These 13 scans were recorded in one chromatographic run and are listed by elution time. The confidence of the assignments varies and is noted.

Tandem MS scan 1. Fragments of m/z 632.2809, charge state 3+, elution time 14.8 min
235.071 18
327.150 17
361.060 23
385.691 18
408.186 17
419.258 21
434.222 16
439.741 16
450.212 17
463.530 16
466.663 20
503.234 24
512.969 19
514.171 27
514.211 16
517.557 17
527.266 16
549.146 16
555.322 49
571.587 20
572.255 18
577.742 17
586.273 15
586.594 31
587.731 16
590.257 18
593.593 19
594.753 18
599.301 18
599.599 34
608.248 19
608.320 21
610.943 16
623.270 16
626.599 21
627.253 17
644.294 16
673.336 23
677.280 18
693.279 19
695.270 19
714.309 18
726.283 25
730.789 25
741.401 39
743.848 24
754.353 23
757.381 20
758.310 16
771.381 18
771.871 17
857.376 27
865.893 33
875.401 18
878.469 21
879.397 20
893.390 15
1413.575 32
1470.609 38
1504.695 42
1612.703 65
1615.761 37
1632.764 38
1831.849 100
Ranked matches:
1. M[Oxidation]DQC[Carbamidomethyl]ESHLHWHTVAK (90%)
Precursor mass error: -2.2 ppm
Observed mass: 1893.821 Da
Residues whose order the peaks leave open: M1-D2, C4-E5, S6-H9, H11-K15
What each peak is: 235.071 a2, 514.171 internal-C[Carbamidomethyl]ESH, 555.322 y5, 608.320 y10²⁺, 610.943 parent-CH4SO³⁺, 626.599 parent-NH3³⁺, 741.401 y6, 743.848 y12-H2O²⁺, 1413.575 b11-CH4SO, 1504.695 y12, 1632.764 y13

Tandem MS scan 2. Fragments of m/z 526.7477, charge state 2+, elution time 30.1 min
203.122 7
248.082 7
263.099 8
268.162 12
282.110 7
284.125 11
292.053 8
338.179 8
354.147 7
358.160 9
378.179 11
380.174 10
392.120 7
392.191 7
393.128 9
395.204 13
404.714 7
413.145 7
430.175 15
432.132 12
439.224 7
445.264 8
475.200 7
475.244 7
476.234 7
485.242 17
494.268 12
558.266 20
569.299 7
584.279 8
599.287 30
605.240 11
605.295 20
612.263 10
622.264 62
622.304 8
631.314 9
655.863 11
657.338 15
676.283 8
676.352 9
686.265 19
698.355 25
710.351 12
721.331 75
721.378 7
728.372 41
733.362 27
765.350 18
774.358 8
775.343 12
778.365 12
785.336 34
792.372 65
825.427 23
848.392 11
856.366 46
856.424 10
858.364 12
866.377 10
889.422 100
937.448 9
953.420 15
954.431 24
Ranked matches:
1. VPAVM[Oxidation]M[Oxidation]NMK (70%)
2. VPAVMM[Oxidation]NM[Oxidation]K (10%)
3. VPAVM[Oxidation]MNM[Oxidation]K (5%)
The site of the modification is ambiguous.
Observed mass: 1051.481 Da
What each peak is, assuming the first: 268.162 b3, 392.191 y3, 622.264 y5-CH4SO, 686.265 y5, 721.331 y6-CH4SO, 775.343 b7, 785.336 y6, 792.372 y7-CH4SO, 856.366 y7, 889.422 y8-CH4SO, 953.420 y8

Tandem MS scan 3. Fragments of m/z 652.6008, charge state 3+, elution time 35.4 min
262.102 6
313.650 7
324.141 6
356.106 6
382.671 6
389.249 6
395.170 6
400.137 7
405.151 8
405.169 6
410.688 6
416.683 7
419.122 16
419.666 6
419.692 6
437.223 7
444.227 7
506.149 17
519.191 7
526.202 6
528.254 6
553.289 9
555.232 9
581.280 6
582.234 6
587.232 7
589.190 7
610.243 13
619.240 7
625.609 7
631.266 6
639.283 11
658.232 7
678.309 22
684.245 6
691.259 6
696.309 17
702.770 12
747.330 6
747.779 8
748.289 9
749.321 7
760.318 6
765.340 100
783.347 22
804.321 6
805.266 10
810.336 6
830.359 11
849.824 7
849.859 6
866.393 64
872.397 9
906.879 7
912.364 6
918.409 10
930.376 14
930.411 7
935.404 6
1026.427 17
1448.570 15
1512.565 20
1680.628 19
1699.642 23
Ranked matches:
1. GSIWHDSM[Oxidation]C[Carbamidomethyl]TSC[Carbamidomethyl]EELK (99%)
Precursor mass error: -2.7 ppm
Observed mass: 1954.781 Da
Residues whose order the peaks leave open: G1-I3, C12-K16
What each peak is: 419.122 internal-C[Carbamidomethyl]EE, 444.227 b4, 526.202 internal-WHDS, 553.289 a5, 555.232 y9-CH4SO²⁺, 581.280 b5, 587.232 y9²⁺, 631.266 parent-CH4SO³⁺, 678.309 y5, 696.309 b6, 747.330 y6-H2O, 747.779 y12-H2O²⁺, 748.289 y12-NH3²⁺, 765.340 y6, 783.347 b7, 849.824 y13²⁺, 866.393 y7, 912.364 b8-H2O, 930.376 b8, 1026.427 y8, 1448.570 y12-CH4SO, 1512.565 y12, 1680.628 y13-H2O

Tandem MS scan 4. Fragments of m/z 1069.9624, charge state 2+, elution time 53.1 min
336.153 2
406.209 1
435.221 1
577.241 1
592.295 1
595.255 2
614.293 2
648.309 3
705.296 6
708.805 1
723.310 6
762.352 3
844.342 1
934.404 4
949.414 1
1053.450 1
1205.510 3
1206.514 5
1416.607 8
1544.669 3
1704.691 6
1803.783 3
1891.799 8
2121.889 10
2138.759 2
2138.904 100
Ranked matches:
1. TFSVC[Carbamidomethyl]QPNPC[Carbamidomethyl]WNGGQC[Carbamidomethyl]VK (90%)
Precursor mass error: -1.4 ppm
Observed mass: 2137.910 Da
Residues whose order the peaks leave open: T1-S3, P7-N8, P9-W11, G13-Q15, C16-K18
What each peak is: 336.153 b3, 406.209 y3, 435.221 b4, 577.241 b5-H2O, 595.255 b5, 648.309 y6, 705.296 b6-H2O, 708.805 y12²⁺, 723.310 b6, 762.352 y7, 844.342 y14-NH3²⁺, 934.404 b8, 1205.510 y10, 1416.607 y12, 1544.669 y13, 1704.691 y14, 2138.904 parent

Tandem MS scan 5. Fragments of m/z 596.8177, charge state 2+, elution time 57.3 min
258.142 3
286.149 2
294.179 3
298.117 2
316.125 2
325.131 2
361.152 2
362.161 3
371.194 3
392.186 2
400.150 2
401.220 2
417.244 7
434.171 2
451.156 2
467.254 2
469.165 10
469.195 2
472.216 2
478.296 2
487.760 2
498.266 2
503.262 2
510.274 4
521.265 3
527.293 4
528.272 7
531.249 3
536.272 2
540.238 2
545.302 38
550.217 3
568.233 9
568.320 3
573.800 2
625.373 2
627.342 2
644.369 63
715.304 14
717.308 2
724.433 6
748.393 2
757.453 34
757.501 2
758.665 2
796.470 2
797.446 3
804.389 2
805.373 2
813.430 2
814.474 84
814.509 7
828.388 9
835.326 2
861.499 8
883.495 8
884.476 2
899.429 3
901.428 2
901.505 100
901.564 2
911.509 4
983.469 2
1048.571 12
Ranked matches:
1. GSFSGLVQLER (99%)
Precursor mass error: -3.3 ppm
Observed mass: 1191.621 Da
Residues whose order the peaks leave open: G1-S2, L9-R11
What each peak is: 258.142 internal-SGL, 286.149 y2-H2O, 361.152 b4-H2O, 417.244 y3, 527.293 y4-H2O, 528.272 y4-NH3, 531.249 b6-H2O, 545.302 y4, 627.342 y5-NH3, 644.369 y5, 757.453 y6, 796.470 y7-H2O, 797.446 y7-NH3, 814.474 y7, 883.495 y8-H2O, 884.476 y8-NH3, 901.505 y8, 1048.571 y9

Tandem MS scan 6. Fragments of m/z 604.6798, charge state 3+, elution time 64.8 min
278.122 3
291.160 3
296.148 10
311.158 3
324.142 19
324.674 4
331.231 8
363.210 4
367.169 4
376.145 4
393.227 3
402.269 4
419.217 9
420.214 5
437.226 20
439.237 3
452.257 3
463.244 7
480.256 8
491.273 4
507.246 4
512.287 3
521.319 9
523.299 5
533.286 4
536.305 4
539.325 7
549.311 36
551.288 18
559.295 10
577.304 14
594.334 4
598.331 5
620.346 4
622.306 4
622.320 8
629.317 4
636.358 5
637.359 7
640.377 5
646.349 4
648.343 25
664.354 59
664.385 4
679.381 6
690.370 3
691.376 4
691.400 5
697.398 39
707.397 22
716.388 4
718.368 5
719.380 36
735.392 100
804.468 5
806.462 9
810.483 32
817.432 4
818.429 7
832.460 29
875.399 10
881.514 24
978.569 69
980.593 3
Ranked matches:
1. HWILNAVPAIGTHAALK (99%)
Precursor mass error: -1.7 ppm
Observed mass: 1811.018 Da
Residues whose order the peaks leave open: H1-W2, L4-N5, A15-K17
What each peak is: 296.148 a2, 324.142 b2, 331.231 y3, 367.169 internal-GTHA, 402.269 y4, 419.217 b3-H2O, 437.226 b3, 539.325 y5, 549.311 b10-H2O²⁺, 577.304 internal-PAIGTH, 636.358 a5, 637.359 b12²⁺, 640.377 y6, 646.349 b5-H2O, 664.354 b5, 679.381 y7-H2O, 697.398 y7, 707.397 a6, 718.368 b6-NH3, 735.392 b6, 810.483 y8, 817.432 b7-NH3, 881.514 y9, 978.569 y10

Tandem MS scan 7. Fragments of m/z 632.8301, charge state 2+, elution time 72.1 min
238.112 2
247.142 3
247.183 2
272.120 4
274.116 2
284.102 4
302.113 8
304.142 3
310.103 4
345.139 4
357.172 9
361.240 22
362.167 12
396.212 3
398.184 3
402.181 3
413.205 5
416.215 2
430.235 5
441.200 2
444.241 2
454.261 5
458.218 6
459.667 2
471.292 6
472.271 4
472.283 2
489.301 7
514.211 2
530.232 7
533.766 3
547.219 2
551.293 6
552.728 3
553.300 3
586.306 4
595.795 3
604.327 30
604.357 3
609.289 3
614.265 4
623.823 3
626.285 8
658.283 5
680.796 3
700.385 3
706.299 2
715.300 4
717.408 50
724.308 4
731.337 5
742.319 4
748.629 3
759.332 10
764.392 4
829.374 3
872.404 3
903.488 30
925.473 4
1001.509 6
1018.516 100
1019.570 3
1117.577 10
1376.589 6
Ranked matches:
1. FVDWIDQTIK (99%)
Precursor mass error: -3.4 ppm
Observed mass: 1263.646 Da
Residues whose order the peaks leave open: T8-K10
What each peak is: 247.142 b2, 274.116 internal-DW-CO, 302.113 internal-DW, 345.139 internal-DQT, 357.172 internal-IDQ, 361.240 y3, 362.167 b3, 458.218 internal-IDQT, 471.292 y4-H2O, 472.271 y4-NH3, 489.301 y4, 530.232 b4-H2O, 586.306 y5-H2O, 604.327 y5, 623.823 parent-H2O²⁺, 700.385 y6-NH3, 717.408 y6, 903.488 y7, 1018.516 y8, 1117.577 y9

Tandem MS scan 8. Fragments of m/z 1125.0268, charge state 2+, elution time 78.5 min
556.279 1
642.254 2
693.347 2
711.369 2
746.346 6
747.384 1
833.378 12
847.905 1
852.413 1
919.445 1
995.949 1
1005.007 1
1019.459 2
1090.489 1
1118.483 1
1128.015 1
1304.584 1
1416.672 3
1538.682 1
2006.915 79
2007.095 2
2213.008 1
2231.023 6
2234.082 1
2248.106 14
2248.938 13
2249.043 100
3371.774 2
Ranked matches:
1. EIPGSQVSFDVAWSPNC[Carbamidomethyl]IDK (90%)
Precursor mass error: -3.5 ppm
Observed mass: 2248.039 Da
Residues whose order the peaks leave open: E1-I2, P3-V7, S8-F9, D10-V11, P15-K20
What each peak is: 693.347 b7-H2O, 711.369 b7, 746.346 y6, 833.378 y7, 1019.459 y8, 1090.489 y9, 1304.584 y11, 1416.672 b13, 1538.682 y13, 2006.915 y18, 2249.043 parent

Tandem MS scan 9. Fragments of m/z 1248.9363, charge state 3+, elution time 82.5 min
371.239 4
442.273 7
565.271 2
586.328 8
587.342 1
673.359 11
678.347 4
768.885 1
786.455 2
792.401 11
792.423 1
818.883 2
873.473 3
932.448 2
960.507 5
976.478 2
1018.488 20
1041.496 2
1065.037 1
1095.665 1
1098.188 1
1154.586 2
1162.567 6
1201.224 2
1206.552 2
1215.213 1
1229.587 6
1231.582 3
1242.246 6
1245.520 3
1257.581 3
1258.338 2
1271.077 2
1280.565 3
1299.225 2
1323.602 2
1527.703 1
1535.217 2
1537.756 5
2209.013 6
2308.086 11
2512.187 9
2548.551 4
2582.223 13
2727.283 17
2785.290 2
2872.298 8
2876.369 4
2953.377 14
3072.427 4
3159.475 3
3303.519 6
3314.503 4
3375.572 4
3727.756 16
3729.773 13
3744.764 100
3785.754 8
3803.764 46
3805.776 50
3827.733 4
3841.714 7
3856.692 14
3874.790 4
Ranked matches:
1. HAQEVINPEPPC[Carbamidomethyl]TYGTALTEVFGADSSSISGSAPVR (90%)
Precursor mass error: +3.6 ppm
Observed mass: 3743.787 Da
Residues whose order the peaks leave open: H1-V5, P8-E9, P10-Y14, G15-E20, F22-G23, D25-S26, G31-S32, P34-R36
What each peak is: 371.239 y3, 442.273 y4, 565.271 b5, 586.328 y6, 673.359 y7, 678.347 b6, 768.885 y16²⁺, 786.455 y8, 792.401 b7, 818.883 b14²⁺, 873.473 y9, 960.507 y10, 1018.488 b9, 1162.567 y12, 1527.703 b29-H2O²⁺, 2209.013 b20, 2308.086 b21, 2512.187 b23, 2727.283 y27, 2785.290 b26, 2872.298 b27, 2953.377 y29, 3072.427 b29, 3159.475 b30, 3303.519 b32, 3744.764 parent

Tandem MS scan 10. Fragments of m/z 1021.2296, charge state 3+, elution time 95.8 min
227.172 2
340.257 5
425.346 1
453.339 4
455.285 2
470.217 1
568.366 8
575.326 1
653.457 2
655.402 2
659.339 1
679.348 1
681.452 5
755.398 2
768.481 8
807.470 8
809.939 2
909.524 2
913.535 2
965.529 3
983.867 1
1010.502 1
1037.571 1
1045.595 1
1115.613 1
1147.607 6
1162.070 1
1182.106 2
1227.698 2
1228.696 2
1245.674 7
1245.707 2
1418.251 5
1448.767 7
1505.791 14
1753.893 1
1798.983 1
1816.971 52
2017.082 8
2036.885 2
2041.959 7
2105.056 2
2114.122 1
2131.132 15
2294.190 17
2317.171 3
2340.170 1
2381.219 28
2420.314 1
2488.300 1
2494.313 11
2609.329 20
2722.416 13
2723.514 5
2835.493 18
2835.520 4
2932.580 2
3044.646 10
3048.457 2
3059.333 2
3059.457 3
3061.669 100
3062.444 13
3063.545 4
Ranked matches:
1. LLLLDLSYNSIPTLGPSDLQTPHLEALK (99%)
Precursor mass error: -2.5 ppm
Observed mass: 3060.667 Da
Residues whose order the peaks leave open: P12-T13, P16-D18, L19-T21, P22-K28
What each peak is: 227.172 b2, 340.257 b3, 425.346 a4, 453.339 b4, 455.285 internal-LLLD, 568.366 b5, 575.326 y10²⁺, 653.457 a6, 681.452 b6, 768.481 b7, 807.470 y7, 809.939 y15²⁺, 913.535 b8-H2O, 965.529 y18²⁺, 1045.595 b9, 1147.607 y21²⁺, 1182.106 y22-H2O²⁺, 1227.698 b11-H2O, 1228.696 b11-H2O isotope, 1245.707 b11, 1418.251 y26²⁺, 1448.767 y13, 1505.791 y14, 1816.971 y17, 2017.082 y19, 2114.122 y20-NH3, 2131.132 y20, 2294.190 y21, 2381.219 y22, 2494.313 y23, 2609.329 y24, 2722.416 y25, 2835.520 y26, 3061.669 parent

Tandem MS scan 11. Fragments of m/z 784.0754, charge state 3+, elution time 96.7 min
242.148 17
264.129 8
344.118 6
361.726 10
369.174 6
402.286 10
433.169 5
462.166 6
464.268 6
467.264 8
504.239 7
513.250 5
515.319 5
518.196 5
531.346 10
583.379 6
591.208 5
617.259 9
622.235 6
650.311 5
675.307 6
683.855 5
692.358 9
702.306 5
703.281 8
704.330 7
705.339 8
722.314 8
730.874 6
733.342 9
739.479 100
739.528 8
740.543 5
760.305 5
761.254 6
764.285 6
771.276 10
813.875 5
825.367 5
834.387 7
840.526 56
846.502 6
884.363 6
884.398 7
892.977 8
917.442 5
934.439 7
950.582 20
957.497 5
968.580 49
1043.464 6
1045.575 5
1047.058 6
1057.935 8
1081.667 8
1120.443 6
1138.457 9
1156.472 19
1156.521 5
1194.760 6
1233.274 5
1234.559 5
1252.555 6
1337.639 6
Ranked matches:
1. GSLQYEFDSELLQTPIQLLR (90%)
Precursor mass error: -7.3 ppm
Observed mass: 2349.204 Da
Residues whose order the peaks leave open: G1-L3, Q4-F7, D8-E10, P15-R20
What each peak is: 242.148 internal-LQ, 361.726 y6-NH3²⁺, 369.174 b4-NH3, 739.479 y6, 825.367 b7, 840.526 y7, 892.977 y15-NH3²⁺, 950.582 y8-H2O, 968.580 y8, 1047.058 y17²⁺, 1081.667 y9, 1138.457 b10-H2O, 1156.472 b10, 1194.760 y10

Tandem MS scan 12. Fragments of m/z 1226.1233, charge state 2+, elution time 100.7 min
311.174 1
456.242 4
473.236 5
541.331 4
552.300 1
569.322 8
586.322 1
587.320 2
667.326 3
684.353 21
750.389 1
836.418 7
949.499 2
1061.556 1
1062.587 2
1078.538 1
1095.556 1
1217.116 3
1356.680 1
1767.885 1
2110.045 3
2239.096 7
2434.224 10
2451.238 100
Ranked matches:
1. LVENLDPNTVMYLISYIYYK (99%)
Precursor mass error: -5.0 ppm
Observed mass: 2450.232 Da
Residues whose order the peaks leave open: L1-V2, P7-V10, M11-Y12, S15-Y16, Y18-K20
What each peak is: 456.242 b4, 473.236 y3, 541.331 a5, 552.300 b5-NH3, 569.322 b5, 586.322 y4, 667.326 b6-NH3, 684.353 b6, 836.418 y6, 949.499 y7, 1062.587 y8, 1078.538 b10-NH3, 1095.556 b10, 1217.116 parent-H2O²⁺, 1356.680 y10, 1767.885 y14, 2110.045 y17, 2239.096 y18, 2451.238 parent

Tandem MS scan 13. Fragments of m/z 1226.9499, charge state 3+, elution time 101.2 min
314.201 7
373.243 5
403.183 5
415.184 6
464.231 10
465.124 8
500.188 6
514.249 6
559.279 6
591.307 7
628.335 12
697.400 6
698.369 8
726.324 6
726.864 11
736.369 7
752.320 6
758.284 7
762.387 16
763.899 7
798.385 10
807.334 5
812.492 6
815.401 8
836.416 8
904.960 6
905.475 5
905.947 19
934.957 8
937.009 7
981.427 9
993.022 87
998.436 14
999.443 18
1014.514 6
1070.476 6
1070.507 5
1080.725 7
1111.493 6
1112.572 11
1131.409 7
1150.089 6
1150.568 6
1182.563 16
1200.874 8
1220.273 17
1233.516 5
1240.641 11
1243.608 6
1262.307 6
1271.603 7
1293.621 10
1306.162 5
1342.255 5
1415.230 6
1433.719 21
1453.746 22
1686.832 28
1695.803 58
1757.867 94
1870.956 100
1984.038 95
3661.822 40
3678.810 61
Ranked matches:
1. LTVSPDMAPDVQVVAYAILPSETVIANSADFSTEK (90%)
Precursor mass error: -2.9 ppm
Observed mass: 3677.828 Da
Residues whose order the peaks leave open: L1-A8, P9-Y16, P20-V24, I25-A26, N27-A29, D30-F31, S32-K35
What each peak is: 464.231 y4, 514.249 internal-PSETV, 726.324 y6, 815.401 b8, 998.436 y9, 1182.563 y11, 1686.832 b16, 1695.803 y16, 1757.867 b17, 1870.956 b18, 1984.038 b19, 3678.810 parent

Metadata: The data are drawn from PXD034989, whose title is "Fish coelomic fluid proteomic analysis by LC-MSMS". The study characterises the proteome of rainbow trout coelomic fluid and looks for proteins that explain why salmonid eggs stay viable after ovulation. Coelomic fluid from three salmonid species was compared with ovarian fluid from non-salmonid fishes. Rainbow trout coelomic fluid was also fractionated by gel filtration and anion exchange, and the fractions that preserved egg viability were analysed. Peptides were produced with trypsin as the protease. Data acquired on timsTOF Pro.